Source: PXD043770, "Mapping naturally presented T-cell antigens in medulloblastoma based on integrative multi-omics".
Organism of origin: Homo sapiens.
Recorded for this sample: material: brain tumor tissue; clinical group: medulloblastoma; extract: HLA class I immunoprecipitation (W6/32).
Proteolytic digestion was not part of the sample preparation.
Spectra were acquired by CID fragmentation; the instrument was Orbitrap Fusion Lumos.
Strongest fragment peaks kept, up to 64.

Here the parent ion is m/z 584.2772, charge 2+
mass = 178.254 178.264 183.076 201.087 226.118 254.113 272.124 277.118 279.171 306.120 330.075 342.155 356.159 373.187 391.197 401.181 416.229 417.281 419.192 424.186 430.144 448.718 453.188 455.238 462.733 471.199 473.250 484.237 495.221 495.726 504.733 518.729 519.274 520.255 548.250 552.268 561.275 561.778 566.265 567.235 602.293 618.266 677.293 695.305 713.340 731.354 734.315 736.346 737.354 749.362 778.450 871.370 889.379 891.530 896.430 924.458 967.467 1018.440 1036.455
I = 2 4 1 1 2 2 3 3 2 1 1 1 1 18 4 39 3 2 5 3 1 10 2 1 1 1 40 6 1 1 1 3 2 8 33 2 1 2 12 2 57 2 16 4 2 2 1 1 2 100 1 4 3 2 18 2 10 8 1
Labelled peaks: 279.171 [y2], 416.229 [y3], 473.250 [y4], 602.293 [y5], 749.362 [y6], 896.430 [y7], 448.718 [y7²⁺], 967.467 [y8], 484.237 [y8²⁺], 201.087 [b2], 272.124 [b3], 419.192 [b4], 566.265 [b5], 695.305 [b6], 889.379 [b8], 1036.455 [b9], 518.729 [b9²⁺], 455.238 [y4-H2O], 731.354 [y6-H2O], 183.076 [b2-H2O], 254.113 [b3-H2O], 401.181 [b4-H2O], 548.250 [b5-H2O], 677.293 [b6-H2O], 734.315 [b7-H2O], 871.370 [b8-H2O], 1018.440 [b9-H2O], 277.118 [internal-FE], 342.155 [internal-GHF], 424.186 [internal-FFE], 471.199 [internal-FEGH], 495.221 [internal-AFFE]
Potential peptides:
* EAAFFEGHFL (confidence 99%)
Calculated mass: 1166.5397 Da | Precursor error: +0.2 ppm | Intensity explained: 85% | Cleavages seen: 8 of 9 | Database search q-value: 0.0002 | From protein: FHF complex subunit HOOK interacting protein 2A (FHIP2A, Q5W0V3) | Location: 627-636 | Taxon: Homo sapiens | Order not fixed by the main ion series: E1-A2
Probable co-eluting peptide: NYIEFTRIL (2+), giving 391.197 [b3], 778.450 [y6], 891.530 [y7], 924.458 [b7]